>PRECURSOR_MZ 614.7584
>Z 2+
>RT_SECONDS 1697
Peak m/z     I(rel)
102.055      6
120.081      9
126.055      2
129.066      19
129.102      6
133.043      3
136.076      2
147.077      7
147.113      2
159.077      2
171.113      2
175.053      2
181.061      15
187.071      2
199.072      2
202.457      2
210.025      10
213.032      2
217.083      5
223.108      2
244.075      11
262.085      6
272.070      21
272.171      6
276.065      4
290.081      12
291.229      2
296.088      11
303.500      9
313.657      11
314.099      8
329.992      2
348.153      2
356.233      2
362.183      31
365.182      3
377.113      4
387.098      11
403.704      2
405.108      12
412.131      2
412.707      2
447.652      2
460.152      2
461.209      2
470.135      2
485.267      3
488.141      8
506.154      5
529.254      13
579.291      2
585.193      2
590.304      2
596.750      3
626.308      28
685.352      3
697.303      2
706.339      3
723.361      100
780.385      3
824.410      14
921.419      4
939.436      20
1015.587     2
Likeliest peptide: (ac)-SC(cam)DTPPPC(cam)PR
Conf.: 90%
Modified residues: acetylation on the N-terminus, carbamidomethylation on C2 and carbamidomethylation on C8
Mass error: +0.8 ppm
Share of listed intensity explained: 67%
Protein match: Immunoglobulin heavy constant gamma 3 (IGHG3, P01860)
Organism: Homo sapiens
Order not fixed by the main ion series: S1-C2, P7-C8, P9-R10
Annotation: y2 at 272.171, y4 at 529.254, y5 at 626.308, y5^2 at 313.657, y6 at 723.361, y6^2 at 362.183, y7 at 824.410, y7^2 at 412.707, y8 at 939.436, b2 at 290.081, b3 at 405.108, b4 at 506.154, y6-NH3 at 706.339, y7-H2O^2 at 403.704, y8-H2O at 921.419, b2-H2O at 272.070, b3-H2O at 387.098, b4-H2O at 488.141, b5-H2O at 585.193, a1 at 102.055, a2 at 262.085, a3 at 377.113, int(DT-H2O) at 199.072, int(DT) at 217.083, int(C(cam)D) at 276.065, imm(C(cam)) at 133.043

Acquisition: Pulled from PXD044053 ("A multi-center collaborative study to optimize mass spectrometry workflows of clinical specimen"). organism=Homo sapiens. The proteins were cleaved with trypsin. MS2 fragmentation method: HCD.